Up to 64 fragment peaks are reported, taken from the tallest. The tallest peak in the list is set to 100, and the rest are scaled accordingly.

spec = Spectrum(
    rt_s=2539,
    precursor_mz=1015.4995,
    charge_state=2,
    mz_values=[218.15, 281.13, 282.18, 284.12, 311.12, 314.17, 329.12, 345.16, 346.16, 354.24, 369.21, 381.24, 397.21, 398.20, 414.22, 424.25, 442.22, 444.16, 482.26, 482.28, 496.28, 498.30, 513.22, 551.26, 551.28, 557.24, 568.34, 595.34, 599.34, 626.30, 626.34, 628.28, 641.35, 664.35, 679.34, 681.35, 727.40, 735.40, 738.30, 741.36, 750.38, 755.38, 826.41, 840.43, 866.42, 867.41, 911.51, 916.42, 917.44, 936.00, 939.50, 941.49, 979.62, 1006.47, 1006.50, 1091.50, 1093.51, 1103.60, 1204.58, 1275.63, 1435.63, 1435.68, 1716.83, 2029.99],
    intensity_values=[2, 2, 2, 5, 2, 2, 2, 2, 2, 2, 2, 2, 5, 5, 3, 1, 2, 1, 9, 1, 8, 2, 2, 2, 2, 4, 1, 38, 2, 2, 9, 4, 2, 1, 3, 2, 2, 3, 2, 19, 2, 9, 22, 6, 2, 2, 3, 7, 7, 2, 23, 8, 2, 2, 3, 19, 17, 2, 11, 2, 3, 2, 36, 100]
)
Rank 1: VVDPAIC[Carbamidomethyl]ALPEDAQADFAK (confidence 0.99)
Modified residues: carbamidomethylation on C7; Elemental formula: C89H140N22O30S; Error: +0.9 ppm; Matched intensity: 68%; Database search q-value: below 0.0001; Source protein: phosphoserine transaminase (CCNA_03323, A0A0H3CCZ2); Measured neutral mass: 2028.984 Da; Order not fixed by the main ion series: P4-A5, P10-D12, A15-F17, A18-K19
Assigned peaks:
2029.99  p
595.34  b6
1716.83  y16
939.50  b9
826.41  b8
1091.50  y10
1204.58  y11
482.26  b5
755.38  b7
626.34  int PAIC[Carbamidomethyl]AL
916.42  y17(2+)
397.21  int DPAI
679.34  y6
1435.63  y13
1006.50  p-H2O(2+)
1275.63  y12
218.15  y2
314.17  b3
750.38  y7
282.18  int PAI
345.16  int AIC[Carbamidomethyl]
551.28  y5

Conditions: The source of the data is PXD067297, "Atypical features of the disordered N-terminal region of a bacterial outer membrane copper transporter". The sample was obtained from Caulobacter vibrioides NA1000. Sample details: strain: NA1000; medium: PYE. The digestion used trypsin. Acquisition instrument: timsTOF Pro.